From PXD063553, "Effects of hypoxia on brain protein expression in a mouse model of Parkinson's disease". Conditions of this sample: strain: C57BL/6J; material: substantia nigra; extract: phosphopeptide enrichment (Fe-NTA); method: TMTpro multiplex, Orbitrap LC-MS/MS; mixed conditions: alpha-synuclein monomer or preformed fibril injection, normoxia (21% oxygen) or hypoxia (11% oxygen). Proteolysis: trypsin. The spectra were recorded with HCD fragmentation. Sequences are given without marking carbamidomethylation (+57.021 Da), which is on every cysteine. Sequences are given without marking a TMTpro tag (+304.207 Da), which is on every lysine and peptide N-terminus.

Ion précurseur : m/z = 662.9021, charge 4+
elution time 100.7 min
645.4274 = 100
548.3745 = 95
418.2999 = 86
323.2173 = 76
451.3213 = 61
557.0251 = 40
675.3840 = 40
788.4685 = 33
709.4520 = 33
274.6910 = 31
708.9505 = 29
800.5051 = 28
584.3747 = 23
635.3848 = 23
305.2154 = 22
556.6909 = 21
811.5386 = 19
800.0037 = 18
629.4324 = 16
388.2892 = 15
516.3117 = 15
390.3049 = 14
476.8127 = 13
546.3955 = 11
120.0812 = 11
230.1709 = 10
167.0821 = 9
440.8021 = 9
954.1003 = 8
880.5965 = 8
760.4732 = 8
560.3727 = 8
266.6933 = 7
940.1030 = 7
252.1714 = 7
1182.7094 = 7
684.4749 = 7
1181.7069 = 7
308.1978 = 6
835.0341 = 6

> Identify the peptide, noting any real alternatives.
LPCLPVKLS(ph)PPLPPK - 99%

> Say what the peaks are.
451.3213 y1, 548.3745 y2, 274.6910 y2^2, 645.4274 y3, 323.2173 y3^2, 476.8127 y6^2, 418.2999 b1, 675.3840 b3, 788.4685 b4, 708.9505 b7^2, 800.0037 b9-98^2, 390.3049 a1, 760.4732 a4, 308.1978 PPL internal, 546.3955 KL internal, 629.4324 PVK internal, 305.2154 whole tag, 709.4520 b7^2 isotope, 800.5051 b9-98^2 isotope

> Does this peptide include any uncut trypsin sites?
1, C-terminal to K7.

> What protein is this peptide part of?
Phosphatase and actin regulator 1 (Phactr1, Q2M3X8), residues 229 to 243.

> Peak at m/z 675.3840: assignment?
For m/z 675.3840, the assignment is b3: the first 3 residues (LPC), charge 1+.